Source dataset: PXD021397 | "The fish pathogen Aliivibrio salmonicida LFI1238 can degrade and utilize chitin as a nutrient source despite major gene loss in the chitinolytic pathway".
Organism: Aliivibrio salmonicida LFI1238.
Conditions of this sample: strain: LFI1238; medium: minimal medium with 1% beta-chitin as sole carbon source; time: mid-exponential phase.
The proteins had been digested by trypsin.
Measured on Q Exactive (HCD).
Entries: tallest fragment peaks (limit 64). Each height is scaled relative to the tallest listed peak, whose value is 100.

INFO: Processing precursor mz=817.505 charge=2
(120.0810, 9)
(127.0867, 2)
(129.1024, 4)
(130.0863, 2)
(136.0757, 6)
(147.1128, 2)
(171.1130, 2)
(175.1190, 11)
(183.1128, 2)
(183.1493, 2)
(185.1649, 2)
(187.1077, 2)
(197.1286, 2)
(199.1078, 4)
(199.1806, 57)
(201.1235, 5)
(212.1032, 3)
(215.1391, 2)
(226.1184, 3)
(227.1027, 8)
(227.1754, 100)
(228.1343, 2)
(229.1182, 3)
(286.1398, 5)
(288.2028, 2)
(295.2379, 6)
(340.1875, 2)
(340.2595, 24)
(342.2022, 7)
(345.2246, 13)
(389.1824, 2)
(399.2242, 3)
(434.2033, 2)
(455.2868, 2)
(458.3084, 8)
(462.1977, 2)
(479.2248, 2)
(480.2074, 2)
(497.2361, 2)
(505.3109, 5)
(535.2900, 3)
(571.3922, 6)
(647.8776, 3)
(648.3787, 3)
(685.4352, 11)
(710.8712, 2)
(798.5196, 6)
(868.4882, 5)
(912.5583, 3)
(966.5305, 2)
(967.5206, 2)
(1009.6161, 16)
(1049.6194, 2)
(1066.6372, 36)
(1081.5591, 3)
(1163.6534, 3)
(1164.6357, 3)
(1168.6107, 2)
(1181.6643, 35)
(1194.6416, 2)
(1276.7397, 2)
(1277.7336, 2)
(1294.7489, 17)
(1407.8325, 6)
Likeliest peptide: ILILN[Deamidated]GPNLNLLGLR
Match confidence: 99%
Modifications: deamidation on N5 | Chemical formula: C75H132N20O20 | Theoretical neutral mass: 1632.9927 Da | Intensity explained: 80% | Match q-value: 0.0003 | Source protein: 3-dehydroquinate dehydratase (aroQ, B6ENA0) | Residues: 7-21 | Taxon: Aliivibrio salmonicida | Neutral mass: 1632.995 Da | Residues whose order the peaks leave open: none
Fragment matches: 227.1754 is b2 | 199.1806 is a2 | 1066.6372 is y10 | 1181.6643 is y11 | 340.2595 is b3 | 1294.7489 is y12 | 1009.6161 is y9 | 345.2246 is y3 | 175.1190 is y1 | 685.4352 is y6 | 458.3084 is y4 | 342.2022 is int(ILN[Deamidated]) | 798.5196 is y7 | 571.3922 is y5 | 1407.8325 is y13 | 286.1398 is int(LN[Deamidated]G) | 505.3109 is y9^2 | 201.1235 is int(LN[Deamidated]-28) | 399.2242 is int(ILN[Deamidated]G) | 229.1182 is int(LN[Deamidated]) | 648.3787 is y12^2 isotope | 647.8776 is y12^2 | 212.1032 is int(PN) | 912.5583 is y8 | 1164.6357 is y11-17 | 1049.6194 is y10-17 | 171.1130 is int(LG) | 288.2028 is y2 | 455.2868 is int(LILN[Deamidated]) | 228.1343 is int(NL)